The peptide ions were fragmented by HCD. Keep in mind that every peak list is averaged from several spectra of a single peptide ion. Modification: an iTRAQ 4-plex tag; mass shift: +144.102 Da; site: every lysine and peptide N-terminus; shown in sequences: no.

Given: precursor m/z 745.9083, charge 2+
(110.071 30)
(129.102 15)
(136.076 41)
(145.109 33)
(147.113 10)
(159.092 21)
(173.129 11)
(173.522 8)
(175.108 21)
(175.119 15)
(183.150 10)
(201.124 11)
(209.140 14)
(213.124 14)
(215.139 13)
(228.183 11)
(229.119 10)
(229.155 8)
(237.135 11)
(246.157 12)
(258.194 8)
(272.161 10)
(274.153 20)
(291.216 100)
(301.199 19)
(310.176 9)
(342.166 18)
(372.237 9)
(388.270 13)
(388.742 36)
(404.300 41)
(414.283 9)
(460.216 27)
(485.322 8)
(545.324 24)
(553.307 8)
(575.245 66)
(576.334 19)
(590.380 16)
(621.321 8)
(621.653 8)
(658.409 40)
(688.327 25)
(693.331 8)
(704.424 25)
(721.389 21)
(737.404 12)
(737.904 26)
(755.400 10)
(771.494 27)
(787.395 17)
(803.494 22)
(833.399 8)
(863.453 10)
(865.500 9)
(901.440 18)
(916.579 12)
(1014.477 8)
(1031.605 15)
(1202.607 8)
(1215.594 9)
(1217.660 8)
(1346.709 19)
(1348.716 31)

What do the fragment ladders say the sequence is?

The precursor at m/z 745.9083, charge 2+, has a neutral mass of 1489.802 Da.

y ions in order from the C-terminus, measured from water plus a proton (19.018):
y1 291.216: +272.198 = K(+144.10)
y2 404.300: +113.084 = L/I
y3 590.380: +186.080 = W
y4 704.424: +114.044 = N
y5 803.494: +99.070 = V
y6 916.579: +113.085 = L/I
y7 1031.605: +115.026 = D
y9 1217.660: +186.055 = a gap that fits A + D, or E + G (order open)
Remainder from the last y ion to MH+: 273.15 = E with the terminal +144.10

The b-ion series, read from the N-terminus, with a start of 1.007 (one proton):
b1 274.153: +273.146 = E with the terminal +144.10
b(n) 460.216: +186.063 = a gap that fits W, or A + D, or E + G (order open)
b(n) 575.245: +115.029 = D
b(n) 688.327: +113.082 = L/I
b(n) 787.395: +99.068 = V
b(n) 901.440: +114.045 = N
MH+ - H2O - last b ion: 571.36 = an unread stretch

Putting the steps together: E[186.063 Da]DLVNWLK. This is not a full sequence. L is written for L/I.

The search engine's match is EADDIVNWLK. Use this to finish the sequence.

AD accounts for the 186.063 gap (calc. 186.064).
Whole peptide: calculated 1489.802 Da, measured 1489.802.

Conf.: 99%
Fragment annotation: 291.216 = y1, 404.300 = y2, 590.380 = y3, 704.424 = y4, 803.494 = y5, 916.579 = y6, 1031.605 = y7, 1217.660 = y9, 274.153 = b1, 460.216 = b3, 575.245 = b4, 688.327 = b5, 787.395 = b6, 901.440 = b7, 246.157 = a1, 737.404 = parent-NH3^2, 159.092 = imm. W, 145.109 = cleaved tag